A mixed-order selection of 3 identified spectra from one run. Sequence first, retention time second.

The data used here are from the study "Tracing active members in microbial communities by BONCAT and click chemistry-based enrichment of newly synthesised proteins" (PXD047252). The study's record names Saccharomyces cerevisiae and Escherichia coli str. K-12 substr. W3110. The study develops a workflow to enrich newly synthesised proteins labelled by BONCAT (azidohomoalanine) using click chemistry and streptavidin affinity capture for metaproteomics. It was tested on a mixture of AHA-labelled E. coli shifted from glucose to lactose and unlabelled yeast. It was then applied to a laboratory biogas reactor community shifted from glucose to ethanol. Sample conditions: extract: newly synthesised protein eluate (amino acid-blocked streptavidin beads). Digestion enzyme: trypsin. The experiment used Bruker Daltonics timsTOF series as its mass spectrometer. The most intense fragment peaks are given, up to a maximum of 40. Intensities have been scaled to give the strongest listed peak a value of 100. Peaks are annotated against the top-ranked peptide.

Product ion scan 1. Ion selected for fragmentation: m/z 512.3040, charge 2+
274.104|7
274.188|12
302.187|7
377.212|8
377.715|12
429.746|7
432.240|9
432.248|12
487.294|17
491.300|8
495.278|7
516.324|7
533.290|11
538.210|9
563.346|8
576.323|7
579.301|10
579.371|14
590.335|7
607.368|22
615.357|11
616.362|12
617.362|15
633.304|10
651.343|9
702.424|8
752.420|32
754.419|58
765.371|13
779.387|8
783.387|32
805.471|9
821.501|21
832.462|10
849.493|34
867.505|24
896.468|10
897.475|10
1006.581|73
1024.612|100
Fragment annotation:
377.715,y6++
579.371,a5
607.368,b5
617.362,y5
754.419,y6
821.501,a7
832.462,b7-NH3
849.493,b7
867.505,y7
Candidate: RLHTVLER 99%
Another precursor seems to contribute: KLSYTGEVK [z=2] - y4 432.248, y5 533.290, y7 783.387, y8 896.468
Retention time: 16.8 min

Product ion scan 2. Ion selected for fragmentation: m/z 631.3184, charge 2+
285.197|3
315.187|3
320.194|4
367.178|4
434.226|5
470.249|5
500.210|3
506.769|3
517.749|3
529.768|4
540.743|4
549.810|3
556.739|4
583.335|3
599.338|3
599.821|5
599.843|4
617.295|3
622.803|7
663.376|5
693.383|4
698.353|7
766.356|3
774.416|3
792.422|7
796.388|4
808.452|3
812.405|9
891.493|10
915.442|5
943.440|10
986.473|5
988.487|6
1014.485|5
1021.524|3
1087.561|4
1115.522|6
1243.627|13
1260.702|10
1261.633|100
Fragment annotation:
470.249,b4
529.768,y9-H2O++
583.335,b5
622.803,precursor-NH3++
698.353,b6
812.405,b7
943.440,b8
1014.485,b9
1115.522,b10
1261.633,precursor
Candidate: ANQRLDNMATK 99%
Retention time: 14.9 min

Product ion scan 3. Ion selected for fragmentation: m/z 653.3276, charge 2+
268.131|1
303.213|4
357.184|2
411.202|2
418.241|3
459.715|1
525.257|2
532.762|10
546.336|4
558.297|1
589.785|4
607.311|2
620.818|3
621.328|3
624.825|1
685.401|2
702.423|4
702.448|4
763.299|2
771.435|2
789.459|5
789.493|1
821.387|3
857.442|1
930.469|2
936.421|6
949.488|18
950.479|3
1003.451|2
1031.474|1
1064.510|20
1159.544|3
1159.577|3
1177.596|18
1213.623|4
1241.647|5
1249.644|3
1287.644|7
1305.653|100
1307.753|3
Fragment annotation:
303.213,y2
357.184,b4
418.241,y3
532.762,y9++
546.336,y4
624.825,y11++
685.401,y6-NH3
702.423,y6
771.435,y7-H2O
789.459,y7
949.488,y8
1003.451,b10
1064.510,y9
1159.544,b11
1159.577,y10-H2O
1177.596,y10
1305.653,precursor
Candidate: GALDC[Carbamidomethyl]SGVKDRK 99%
Retention time: 13.6 min